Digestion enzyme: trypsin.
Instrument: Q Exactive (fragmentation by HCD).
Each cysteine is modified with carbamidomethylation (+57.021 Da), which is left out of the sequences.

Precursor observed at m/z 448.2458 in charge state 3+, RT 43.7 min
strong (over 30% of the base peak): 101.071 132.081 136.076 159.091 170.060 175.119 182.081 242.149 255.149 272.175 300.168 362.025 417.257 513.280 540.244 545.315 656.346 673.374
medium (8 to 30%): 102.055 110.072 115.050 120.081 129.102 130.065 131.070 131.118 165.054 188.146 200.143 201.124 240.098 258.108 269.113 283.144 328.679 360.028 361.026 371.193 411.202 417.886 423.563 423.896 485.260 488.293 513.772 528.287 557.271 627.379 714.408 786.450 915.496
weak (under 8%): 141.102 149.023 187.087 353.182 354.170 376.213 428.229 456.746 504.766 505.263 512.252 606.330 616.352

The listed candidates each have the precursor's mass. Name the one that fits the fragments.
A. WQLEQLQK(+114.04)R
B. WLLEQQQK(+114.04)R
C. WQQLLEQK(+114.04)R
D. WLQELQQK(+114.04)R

Answer: D
Matched b and y ions: 7 for A, 5 for B, 3 for C and 9 for D.

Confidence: 99%
Peaks accounted for:
immonium Q: 101.071
immonium E: 102.055
immonium W: 159.091
y1: 175.119
internal QE-H2O: 240.098
internal LQ: 242.149
internal QE: 258.108
a2: 272.175
b2: 300.168
y4-NH3++: 328.679
internal LQE-H2O: 353.182
internal LQE: 371.193
b3-NH3: 411.202
y2: 417.257
b3: 428.229
y7-H2O++: 513.280
y7-NH3++: 513.772
y3-NH3: 528.287
b4-NH3: 540.244
y3: 545.315
b4: 557.271
y4-NH3: 656.346
y4: 673.374
y5: 786.450
y6: 915.496